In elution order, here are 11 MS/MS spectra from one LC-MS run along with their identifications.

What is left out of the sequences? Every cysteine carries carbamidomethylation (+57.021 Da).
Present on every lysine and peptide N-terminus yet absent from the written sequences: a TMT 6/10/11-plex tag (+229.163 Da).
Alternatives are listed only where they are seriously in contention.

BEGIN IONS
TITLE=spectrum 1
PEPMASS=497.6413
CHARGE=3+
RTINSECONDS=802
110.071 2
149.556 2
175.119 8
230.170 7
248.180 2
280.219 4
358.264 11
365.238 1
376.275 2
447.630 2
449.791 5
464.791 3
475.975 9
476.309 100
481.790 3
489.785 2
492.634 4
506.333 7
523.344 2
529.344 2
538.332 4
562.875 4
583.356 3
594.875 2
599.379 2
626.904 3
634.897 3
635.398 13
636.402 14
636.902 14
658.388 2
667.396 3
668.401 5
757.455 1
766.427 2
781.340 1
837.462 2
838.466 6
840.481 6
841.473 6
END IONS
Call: KM(ox)VEIIQR
Estimated confidence: 90%
Identified fragments: 175.119 is y1 +R, 529.344 is y4 +IIQ, 658.388 is y5 +E, 757.455 is y6 +V, 481.790 is b4++, 538.332 is b5++ +I, 594.875 is b6++ +I, 476.309 is prec-CH4SO+++, 230.170 is whole tag

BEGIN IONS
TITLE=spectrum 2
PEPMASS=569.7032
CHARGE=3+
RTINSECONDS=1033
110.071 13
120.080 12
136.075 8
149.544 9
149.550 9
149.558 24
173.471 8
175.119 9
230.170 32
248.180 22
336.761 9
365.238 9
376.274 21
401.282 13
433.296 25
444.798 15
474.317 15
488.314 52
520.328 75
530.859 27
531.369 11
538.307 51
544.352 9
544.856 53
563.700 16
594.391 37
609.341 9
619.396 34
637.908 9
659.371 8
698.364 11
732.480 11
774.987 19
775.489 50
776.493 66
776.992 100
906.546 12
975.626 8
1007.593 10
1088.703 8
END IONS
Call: KITSSLVSGK
Estimated confidence: 99%
Identified fragments: 376.274 is y1 +K, 433.296 is y2 +G, 520.328 is y3 +S, 619.396 is y4 +V, 732.480 is y5 +L, 906.546 is y7 +SS, 1007.593 is y8 +T, 401.282 is b3++ +KIT, 444.798 is b4++ +S, 975.626 is b5 +S, 488.314 is b5++, 1088.703 is b6 +L, 544.856 is b6++, 594.391 is b7++ +V, 637.908 is b8++ +S, 563.700 is prec-H2O+++, 230.170 is whole tag

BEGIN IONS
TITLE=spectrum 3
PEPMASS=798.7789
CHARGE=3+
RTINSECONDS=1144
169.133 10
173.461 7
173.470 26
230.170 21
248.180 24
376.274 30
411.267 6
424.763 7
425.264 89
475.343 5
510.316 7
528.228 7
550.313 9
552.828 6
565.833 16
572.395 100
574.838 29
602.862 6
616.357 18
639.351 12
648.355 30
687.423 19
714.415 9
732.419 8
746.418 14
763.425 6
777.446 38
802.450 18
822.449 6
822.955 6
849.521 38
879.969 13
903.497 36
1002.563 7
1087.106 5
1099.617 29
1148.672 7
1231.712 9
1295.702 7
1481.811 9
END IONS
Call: KFDPTTM(ox)PVTDDPVK
Estimated confidence: 99%
Identified fragments: 376.274 is y1 +K, 475.343 is y2 +V, 572.395 is y3 +P, 687.423 is y4 +D, 802.450 is y5 +D, 903.497 is y6 +T, 1002.563 is y7 +V, 1099.617 is y8 +P, 550.313 is y8++, 849.521 is b3 +KFD, 425.264 is b3++, 1148.672 is b6 +PTT, 574.838 is b6++, 1295.702 is b7 +M(ox), 648.355 is b7++, 746.418 is b9++ +PV, 1481.811 is y12-CH4SO, 565.833 is b6-H2O++, 1231.712 is b7-CH4SO, 639.351 is b7-H2O++, 777.446 is prec-CH4SO+++, 528.228 is internal PVTDD, 230.170 is whole tag

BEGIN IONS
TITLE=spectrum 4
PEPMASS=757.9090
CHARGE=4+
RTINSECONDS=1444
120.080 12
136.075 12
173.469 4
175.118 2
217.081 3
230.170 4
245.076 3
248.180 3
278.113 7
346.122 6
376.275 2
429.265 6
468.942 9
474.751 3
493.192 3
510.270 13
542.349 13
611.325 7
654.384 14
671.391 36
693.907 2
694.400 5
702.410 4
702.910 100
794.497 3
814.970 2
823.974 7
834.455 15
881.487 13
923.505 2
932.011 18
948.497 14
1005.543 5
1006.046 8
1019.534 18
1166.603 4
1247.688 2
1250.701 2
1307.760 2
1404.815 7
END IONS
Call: QAIEYNAFTDEIPPIKEPTHTR
Estimated confidence: 99%
Identified fragments: 175.118 is y1 +R, 611.325 is y5, 1307.760 is y9, 654.384 is y9++, 1404.815 is y10 +P, 702.910 is y10++, 468.942 is y10+++, 823.974 is y12++ +EI, 881.487 is y13++ +D, 932.011 is y14++ +T, 1005.543 is y15++ +F, 429.265 is b2 +QA, 542.349 is b3 +I, 671.391 is b4 +E, 834.455 is b5 +Y, 948.497 is b6 +N, 1019.534 is b7 +A, 1166.603 is b8 +F, 693.907 is y10-H2O++, 694.400 is y10-NH3++, 814.970 is y12-H2O++, 923.505 is y14-NH3++, 217.081 is internal TD, 245.076 is internal DE, 278.113 is internal YN, 346.122 is internal TDE, 493.192 is internal FTDE, 794.497 is internal PPIKE, 120.080 is imm. F, 136.075 is imm. Y, 230.170 is whole tag, 1006.046 is y15++ iso1

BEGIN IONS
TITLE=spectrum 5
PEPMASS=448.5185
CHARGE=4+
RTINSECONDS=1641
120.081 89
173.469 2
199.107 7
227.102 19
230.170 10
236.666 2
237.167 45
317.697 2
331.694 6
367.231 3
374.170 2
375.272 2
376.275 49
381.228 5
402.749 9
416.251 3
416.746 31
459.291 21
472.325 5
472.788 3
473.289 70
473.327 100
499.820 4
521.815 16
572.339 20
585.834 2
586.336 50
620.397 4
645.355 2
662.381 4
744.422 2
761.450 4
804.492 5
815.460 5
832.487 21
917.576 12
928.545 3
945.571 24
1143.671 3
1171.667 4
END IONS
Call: RFEVALPEFPK
Estimated confidence: 99%
Identified fragments: 376.275 is y1 +K, 473.327 is y2 +P, 237.167 is y2++, 620.397 is y3 +F, 662.381 is b3 +RFE, 331.694 is b3++, 761.450 is b4 +V, 381.228 is b4++, 832.487 is b5 +A, 416.746 is b5++, 945.571 is b6 +L, 473.289 is b6++, 521.815 is b7++ +P, 1171.667 is b8 +E, 586.336 is b8++, 645.355 is b3-NH3, 744.422 is b4-NH3, 815.460 is b5-NH3, 928.545 is b6-NH3, 804.492 is a5, 917.576 is a6, 1143.671 is a8, 199.107 is internal PE-CO, 227.102 is internal PE, 374.170 is internal PEF, 120.081 is imm. F, 230.170 is whole tag

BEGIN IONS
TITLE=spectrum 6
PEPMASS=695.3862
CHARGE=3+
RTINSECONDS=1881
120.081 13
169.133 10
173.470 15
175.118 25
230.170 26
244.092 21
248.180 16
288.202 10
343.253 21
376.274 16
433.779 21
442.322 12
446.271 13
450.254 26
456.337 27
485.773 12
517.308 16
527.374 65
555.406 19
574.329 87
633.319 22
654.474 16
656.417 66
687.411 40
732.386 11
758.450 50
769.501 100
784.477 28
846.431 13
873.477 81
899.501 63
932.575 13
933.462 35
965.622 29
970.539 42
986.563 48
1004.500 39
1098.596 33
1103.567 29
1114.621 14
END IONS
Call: ILAEQDAQLDALGASIAR
Estimated confidence: 99%
Identified fragments: 175.118 is y1 +R, 446.271 is y4 +SIA, 517.308 is y5 +A, 574.329 is y6 +G, 687.411 is y7 +L, 758.450 is y8 +A, 873.477 is y9 +D, 986.563 is y10 +L, 1114.621 is y11 +Q, 343.253 is b1 +I, 456.337 is b2 +L, 527.374 is b3 +A, 656.417 is b4 +E, 784.477 is b5 +Q, 899.501 is b6 +D, 970.539 is b7 +A, 1098.596 is b8 +Q, 244.092 is internal QD, 230.170 is whole tag

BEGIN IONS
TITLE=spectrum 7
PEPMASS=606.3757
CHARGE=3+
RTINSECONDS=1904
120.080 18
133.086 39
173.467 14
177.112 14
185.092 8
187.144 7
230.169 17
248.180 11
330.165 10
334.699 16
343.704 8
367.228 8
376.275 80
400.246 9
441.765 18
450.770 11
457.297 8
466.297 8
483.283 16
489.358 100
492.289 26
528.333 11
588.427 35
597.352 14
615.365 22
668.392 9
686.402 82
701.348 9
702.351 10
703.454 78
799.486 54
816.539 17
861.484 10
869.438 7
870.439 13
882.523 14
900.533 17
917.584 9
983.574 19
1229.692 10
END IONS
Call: QVASALTTLDVLK
Estimated confidence: 99%
Identified fragments: 376.275 is y1 +K, 489.358 is y2 +L, 588.427 is y3 +V, 703.454 is y4 +D, 816.539 is y5 +L, 917.584 is y6 +T, 457.297 is b2 +QV, 528.333 is b3 +A, 615.365 is b4 +S, 686.402 is b5 +A, 799.486 is b6 +L, 900.533 is b7 +T, 1229.692 is b10 +TLD, 597.352 is b4-H2O, 668.392 is b5-H2O, 882.523 is b7-H2O, 983.574 is b8-H2O, 330.165 is internal TLD, 230.169 is whole tag

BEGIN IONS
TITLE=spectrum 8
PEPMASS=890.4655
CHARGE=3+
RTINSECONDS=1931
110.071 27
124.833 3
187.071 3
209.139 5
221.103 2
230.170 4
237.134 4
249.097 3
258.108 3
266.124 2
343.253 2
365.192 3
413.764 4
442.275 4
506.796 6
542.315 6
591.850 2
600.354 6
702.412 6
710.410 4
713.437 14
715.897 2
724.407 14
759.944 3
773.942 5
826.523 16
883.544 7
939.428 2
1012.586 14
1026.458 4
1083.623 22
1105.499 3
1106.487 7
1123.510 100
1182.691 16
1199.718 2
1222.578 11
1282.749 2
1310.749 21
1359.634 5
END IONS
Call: IQEIIGEAVQHVPSSFNSQSNR
Estimated confidence: 99%
Identified fragments: 939.428 is y8, 1026.458 is y9 +S, 1123.510 is y10 +P, 1222.578 is y11 +V, 1359.634 is y12 +H, 343.253 is b1 +I, 600.354 is b3 +QE, 713.437 is b4 +I, 826.523 is b5 +I, 883.544 is b6 +G, 1012.586 is b7 +E, 1083.623 is b8 +A, 1182.691 is b9 +V, 1310.749 is b10 +Q, 724.407 is b11++ +H, 773.942 is b12++ +V, 1105.499 is y10-H2O, 1106.487 is y10-NH3, 715.897 is b11-NH3++, 1282.749 is a10, 187.071 is internal GE, 209.139 is internal HV-CO, 237.134 is internal HV, 258.108 is internal QE, 266.124 is internal QH, 365.192 is internal VQH, 110.071 is imm. H, 230.170 is whole tag

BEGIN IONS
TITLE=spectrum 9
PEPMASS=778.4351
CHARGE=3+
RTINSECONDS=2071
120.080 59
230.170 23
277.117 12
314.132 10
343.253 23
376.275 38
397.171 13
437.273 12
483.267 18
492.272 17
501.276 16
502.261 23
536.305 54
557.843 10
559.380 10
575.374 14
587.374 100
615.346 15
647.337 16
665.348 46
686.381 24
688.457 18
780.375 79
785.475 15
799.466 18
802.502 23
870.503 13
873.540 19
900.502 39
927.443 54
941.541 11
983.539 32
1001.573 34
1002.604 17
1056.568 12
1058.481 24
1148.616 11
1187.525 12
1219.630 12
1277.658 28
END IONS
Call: VFVIGGAQIYDAALALPETR
Estimated confidence: 99%
Identified fragments: 502.261 is y4, 615.346 is y5 +L, 686.381 is y6 +A, 799.466 is y7 +L, 870.503 is y8 +A, 941.541 is y9 +A, 1056.568 is y10 +D, 1219.630 is y11 +Y, 575.374 is b3 +VFV, 688.457 is b4 +I, 802.502 is b6 +GG, 873.540 is b7 +A, 120.080 is imm. F, 230.170 is whole tag
Further peaks fit a co-eluting peptide: LPFPTDTFEMFDECK, charge 3, m/z 779.05; its peaks: 376.275 is y1, 536.305 is y2, 587.374 is b3, 665.348 is y3, 780.375 is y4, 785.475 is b5, 900.502 is b6, 927.443 is y5, 1058.481 is y6, 1148.616 is b8, 1187.525 is y7, 1277.658 is b9

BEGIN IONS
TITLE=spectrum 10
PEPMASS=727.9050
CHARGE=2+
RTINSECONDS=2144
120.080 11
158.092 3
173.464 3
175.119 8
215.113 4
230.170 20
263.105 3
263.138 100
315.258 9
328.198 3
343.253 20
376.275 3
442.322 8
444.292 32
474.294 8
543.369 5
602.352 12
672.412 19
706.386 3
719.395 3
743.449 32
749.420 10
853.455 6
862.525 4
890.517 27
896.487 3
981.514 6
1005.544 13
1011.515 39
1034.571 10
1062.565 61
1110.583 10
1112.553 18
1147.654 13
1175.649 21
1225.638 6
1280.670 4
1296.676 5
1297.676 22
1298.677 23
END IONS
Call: LMQFFDVLGR
Estimated confidence: 99%
Identified fragments: 175.119 is y1 +R, 444.292 is y4 +VLG, 706.386 is y6 +FD, 853.455 is y7 +F, 981.514 is y8 +Q, 1112.553 is y9 +M, 343.253 is b1 +L, 474.294 is b2 +M, 602.352 is b3 +Q, 749.420 is b4 +F, 896.487 is b5 +F, 1011.515 is b6 +D, 1110.583 is b7 +V, 158.092 is y1-NH3, 215.113 is y2-NH3, 328.198 is y3-NH3, 315.258 is a1, 719.395 is prec-NH3++, 120.080 is imm. F, 230.170 is whole tag

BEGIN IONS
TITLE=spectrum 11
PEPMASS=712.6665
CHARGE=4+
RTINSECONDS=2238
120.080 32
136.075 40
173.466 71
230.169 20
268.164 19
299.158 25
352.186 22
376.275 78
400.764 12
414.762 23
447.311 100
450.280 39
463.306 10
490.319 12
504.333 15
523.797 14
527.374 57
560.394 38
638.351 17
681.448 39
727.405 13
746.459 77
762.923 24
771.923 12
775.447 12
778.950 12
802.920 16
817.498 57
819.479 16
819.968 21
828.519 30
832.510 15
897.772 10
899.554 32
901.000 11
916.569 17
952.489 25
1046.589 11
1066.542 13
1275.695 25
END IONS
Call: ALLPGFAM(ox)AGTPVALYLVAGELAK
Estimated confidence: 99%
Identified fragments: 376.275 is y1 +K, 447.311 is y2 +A, 560.394 is y3 +L, 746.459 is y5 +GE, 817.498 is y6 +A, 916.569 is y7 +V, 527.374 is b3 +ALL, 681.448 is b5 +PG, 828.519 is b6 +F, 899.554 is b7 +A, 1046.589 is b8 +M(ox), 1275.695 is b11 +AGT, 268.164 is internal LPG, 120.080 is imm. F, 136.075 is imm. Y, 230.169 is whole tag

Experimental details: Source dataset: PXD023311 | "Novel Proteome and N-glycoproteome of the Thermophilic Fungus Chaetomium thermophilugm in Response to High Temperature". The biological material was derived from Thermochaetoides thermophila. Conditions of this sample: strain: CGMCC 3.17990; material: mycelium; medium: CCM medium; time: 3 days growth; temperature: 30, 50 and 55 °C mixed in one TMT set; fraction: 17. The digest was prepared with trypsin. Instrument: Q Exactive Plus (fragmentation by HCD).